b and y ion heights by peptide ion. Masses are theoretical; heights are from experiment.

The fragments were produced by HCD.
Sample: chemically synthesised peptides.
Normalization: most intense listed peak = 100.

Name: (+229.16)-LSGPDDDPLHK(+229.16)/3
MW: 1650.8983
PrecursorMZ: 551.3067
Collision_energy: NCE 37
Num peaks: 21
257.171 100 y2^2
313.713 15 y3^2
343.254 19 b1
362.239 38 y4^2
376.276 73 y1
419.753 8 y5^2
430.286 16 b2
477.266 4 y6^2
487.308 28 b3
513.335 93 y2
583.306 2 y8^2
611.817 3 y9^2
626.419 19 y3
655.333 5 y10^2
699.387 26 b5
723.471 14 y4
814.414 30 b6
838.498 1 y5
929.441 99 b7
1026.494 4 b8
1139.578 10 b9

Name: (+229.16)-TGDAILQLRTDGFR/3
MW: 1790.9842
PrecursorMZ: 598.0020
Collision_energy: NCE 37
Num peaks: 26
175.119 47 y1
322.187 2 y2
331.218 6 b1
376.196 2 y6^2
379.209 100 y3
388.239 3 b2
432.738 4 y7^2
494.236 5 y4
496.767 3 y8^2
503.266 51 b3
553.309 3 y9^2
574.303 63 b4
595.283 17 y5
599.361 6 b9^2
609.851 2 y10^2
645.370 54 y11^2
649.885 2 b10^2
687.387 59 b5
702.883 2 y12^2
707.399 75 b11^2
731.394 11 y13^2
735.909 16 b12^2
800.472 19 b6
809.444 20 b13^2
928.530 8 b7
1041.614 2 b8

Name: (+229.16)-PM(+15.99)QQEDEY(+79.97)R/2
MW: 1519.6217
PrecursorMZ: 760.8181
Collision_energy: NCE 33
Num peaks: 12
175.119 39 y1
418.149 100 y2
474.258 7 b2
547.191 89 y3
602.317 7 b3
662.218 28 y4
730.376 12 b4
791.261 9 y5
859.418 20 b5
974.445 45 b6
1103.488 43 b7
1346.517 14 b8

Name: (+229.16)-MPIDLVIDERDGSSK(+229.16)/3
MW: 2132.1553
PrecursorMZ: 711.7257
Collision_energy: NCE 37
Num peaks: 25
361.211 39 b1
376.276 80 y1
439.748 13 y6^2
458.263 2 b2
463.308 5 y2
504.270 100 y7^2
550.340 3 y3
561.783 2 y8^2
571.348 5 b3
607.361 14 y4
667.859 3 y10^2
686.374 31 b4
706.394 7 b10^2
722.388 11 y5
724.401 28 y11^2
763.908 5 b11^2
781.915 4 y12^2
799.459 15 b5
838.457 2 y13^2
879.451 7 b14^2
886.983 53 y14^2
898.527 10 b6
1007.532 5 y7
1011.611 4 b7
1126.638 20 b8

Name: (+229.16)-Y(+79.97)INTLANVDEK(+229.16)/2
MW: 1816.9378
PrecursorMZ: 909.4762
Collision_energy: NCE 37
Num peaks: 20
376.276 61 y1
473.200 79 b1
505.318 100 y2
586.284 23 b2
620.345 39 y3
700.327 35 b3
719.414 18 y4
801.375 21 b4
833.457 28 y5
904.494 36 y6
914.459 19 b5
985.496 21 b6
1017.578 16 y7
1099.539 16 b7
1118.625 16 y8
1198.607 9 b8
1232.668 14 y9
1313.634 17 b9
1345.752 10 y10
1442.677 5 b10

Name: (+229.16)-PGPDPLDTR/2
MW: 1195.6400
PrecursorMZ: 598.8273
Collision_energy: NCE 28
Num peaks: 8
175.119 6 y1
276.167 100 y2
384.244 3 b2
596.324 88 b4
601.330 75 y5
806.461 3 b6
921.488 47 b7
1022.536 2 b8

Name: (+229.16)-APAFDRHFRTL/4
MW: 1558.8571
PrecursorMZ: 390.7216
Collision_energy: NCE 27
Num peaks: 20
277.165 3 y6^3
301.207 100 b1
337.193 2 y5^2
364.530 6 y8^3
389.251 2 y3
391.212 6 b8^3
398.260 2 b2
415.243 13 y6^2
420.560 2 y10^3
443.246 1 b9^3
444.250 3 b6^2
469.297 22 b3
472.757 30 y7^2
512.780 1 b7^2
536.319 6 y4
546.291 80 y8^2
581.809 30 y9^2
630.336 1 y10^2
673.378 3 y5
731.393 1 b5

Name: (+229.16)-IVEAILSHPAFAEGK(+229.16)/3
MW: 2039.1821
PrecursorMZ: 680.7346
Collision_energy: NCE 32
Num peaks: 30
343.254 7 b1
376.276 6 y1
390.726 3 y5^2
433.297 37 y2
442.323 5 b2
474.771 63 y7^2
543.301 12 y8^2
546.834 34 b8^2
562.340 34 y3
571.365 8 b3
586.817 4 y9^2
595.361 6 b9^2
630.879 34 b10^2
633.377 43 y4
642.402 26 b4
704.414 20 b11^2
735.419 2 y12^2
739.932 14 b12^2
755.486 40 b5
780.445 41 y5
799.941 1 y13^2
804.453 8 b13^2
849.475 4 y14^2
851.482 21 y6
868.570 33 b6
948.535 100 y7
955.603 57 b7
1085.594 2 y8
1092.661 6 b8
1172.626 2 y9

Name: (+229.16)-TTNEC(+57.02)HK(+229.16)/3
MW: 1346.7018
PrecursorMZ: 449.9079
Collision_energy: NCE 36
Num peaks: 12
257.171 48 y2^2
331.218 15 b1
337.186 14 y3^2
376.276 100 y1
432.266 24 b2
458.729 1 y5^2
509.253 1 y6^2
513.335 54 y2
546.308 54 b3
673.365 15 y3
675.351 49 b4
835.382 17 b5

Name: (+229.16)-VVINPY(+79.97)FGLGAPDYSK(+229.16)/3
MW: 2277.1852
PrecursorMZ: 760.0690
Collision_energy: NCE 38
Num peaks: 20
329.239 11 b1
376.276 27 y1
419.729 20 y5^2
428.307 18 b2
455.248 2 y6^2
463.308 24 y2
541.391 25 b3
626.371 35 y3
655.434 100 b4
741.398 22 y4
838.451 58 y5
909.488 4 y6
966.509 14 y7
995.516 12 b6
1136.615 3 y9
1142.585 3 b7
1199.606 10 b8
1283.683 1 y10
1369.712 2 b10
1440.749 3 b11

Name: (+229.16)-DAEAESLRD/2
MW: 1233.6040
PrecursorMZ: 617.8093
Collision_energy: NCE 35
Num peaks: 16
134.045 3 y1
290.146 9 y2
345.197 43 b1
403.230 7 y3
416.234 14 b2
490.262 46 y4
545.277 47 b3
551.291 100 b8^2
616.314 46 b4
619.305 5 y5
690.342 33 y6
745.357 78 b5
819.384 11 y7
832.389 63 b6
890.421 71 y8
945.473 15 b7